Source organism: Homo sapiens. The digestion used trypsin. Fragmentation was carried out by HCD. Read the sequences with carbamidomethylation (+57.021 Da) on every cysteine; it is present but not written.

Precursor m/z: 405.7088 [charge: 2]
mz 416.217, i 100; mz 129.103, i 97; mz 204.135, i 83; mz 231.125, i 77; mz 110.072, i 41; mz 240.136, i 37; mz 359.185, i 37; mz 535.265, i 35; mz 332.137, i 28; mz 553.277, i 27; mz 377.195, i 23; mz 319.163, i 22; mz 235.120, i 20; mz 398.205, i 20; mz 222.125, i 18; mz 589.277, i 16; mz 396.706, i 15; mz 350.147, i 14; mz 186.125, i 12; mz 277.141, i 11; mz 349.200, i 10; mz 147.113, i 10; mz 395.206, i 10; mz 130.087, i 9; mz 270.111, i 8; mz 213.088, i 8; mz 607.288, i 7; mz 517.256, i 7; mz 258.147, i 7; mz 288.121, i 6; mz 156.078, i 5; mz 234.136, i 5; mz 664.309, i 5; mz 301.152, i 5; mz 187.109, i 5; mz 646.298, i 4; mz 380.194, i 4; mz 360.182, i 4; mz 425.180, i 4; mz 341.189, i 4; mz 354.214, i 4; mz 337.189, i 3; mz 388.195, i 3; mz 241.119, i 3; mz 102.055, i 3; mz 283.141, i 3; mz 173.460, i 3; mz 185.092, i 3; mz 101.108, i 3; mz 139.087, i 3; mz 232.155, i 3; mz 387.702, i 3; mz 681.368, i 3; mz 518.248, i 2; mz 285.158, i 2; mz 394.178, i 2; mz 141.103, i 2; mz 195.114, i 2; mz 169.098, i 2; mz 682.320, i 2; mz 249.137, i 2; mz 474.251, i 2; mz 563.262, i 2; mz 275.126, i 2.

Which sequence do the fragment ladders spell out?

For precursor m/z 405.7088 and charge 2+: neutral mass 809.403 Da.

y ions, from the C-terminus, starting at water plus a proton (19.018):
y1 147.113: +128.095 = K
y2 204.135: +57.022 = G
y3 319.163: +115.028 = D
y4 416.217: +97.054 = P
y5 553.277: +137.060 = H
y6 681.368: +128.091 = K
Last y ion to whole peptide (MH+): 129.04 = E

b series from the N-terminal end, starting value H+ (1.007):
b2 258.147: +257.140 = perhaps E + K, or R + T (order unknown)
b3 395.206: +137.059 = H
b5 607.288: +212.082 = perhaps D + P (order unknown)
b6 664.309: +57.021 = G
The gap from the last b ion to the whole peptide (MH+, less water) is 128.09, which corresponds to K

The matched sequence, EKHPDGK, has a theoretical mass of 809.403 Da.

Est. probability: 99%
Annotation:
101.108	imm K
102.055	a1
110.072	imm H
129.103	y1-18
130.087	y1-17
147.113	y1
185.092	int PD-28
186.125	y2-18
187.109	y2-17
204.135	y2
213.088	int PD
235.120	int HP
240.136	b2-18
241.119	b2-17
258.147	b2
270.111	int PDG
277.141	y5(2+)
301.152	y3-18
319.163	y3
341.189	y6(2+)
350.147	int HPD
377.195	b3-18
395.206	b3
396.706	prec-18(2+)
398.205	y4-18
416.217	y4
474.251	b4-18
535.265	y5-18
553.277	y5
589.277	b5-18
607.288	b5
646.298	b6-18
664.309	b6
681.368	y6